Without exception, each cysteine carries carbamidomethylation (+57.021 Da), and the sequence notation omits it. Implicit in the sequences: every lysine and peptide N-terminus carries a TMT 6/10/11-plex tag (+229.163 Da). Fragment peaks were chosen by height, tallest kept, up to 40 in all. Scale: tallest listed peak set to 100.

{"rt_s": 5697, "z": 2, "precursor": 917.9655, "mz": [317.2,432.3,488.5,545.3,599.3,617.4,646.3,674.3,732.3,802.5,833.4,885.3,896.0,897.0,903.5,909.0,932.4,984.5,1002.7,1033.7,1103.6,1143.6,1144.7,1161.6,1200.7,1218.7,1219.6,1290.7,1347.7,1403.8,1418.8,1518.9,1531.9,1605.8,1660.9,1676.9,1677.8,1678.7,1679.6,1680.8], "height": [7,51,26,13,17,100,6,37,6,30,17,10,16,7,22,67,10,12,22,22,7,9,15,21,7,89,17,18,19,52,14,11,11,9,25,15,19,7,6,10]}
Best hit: SDLEQTVTDEAIER
Confidence in the match: near certain, 99%
Alternative assignments: -
Formula: C73[13C]4H128N19[15N]O31
Intensity explained: 88%
Bonds covered: 13 of 13
Organism: Paratrimastix pyriformis
Order not fixed by the main ion series: none
Marked peaks:
y5 617.4
b9 1218.7
precursor-H2O^2+ 909.0
y12 1403.8
b2 432.3
b4 674.3
b5 802.5
y4 488.5
b13 1660.9
b6 903.5
y9 1033.7
b7 1002.7
y10 1161.6
b10 1347.7
y11 1290.7
y5-H2O 599.3
y7 833.4
b9 isotope 1219.6
y10-NH3 1144.7
b11 1418.8
b3 545.3
b7-H2O 984.5
y13 1518.9
b12 1531.9
y8 932.4
y10-H2O 1143.6
b1 317.2
b9-H2O 1200.7
b8 1103.6
y6 732.3

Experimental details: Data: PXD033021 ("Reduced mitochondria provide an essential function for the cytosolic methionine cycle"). Source species: Paratrimastix pyriformis. Proteins were proteolysed with trypsin. Instrument: Orbitrap Fusion, CID. Fragment masses are of low resolution, good to about 0.5 m/z.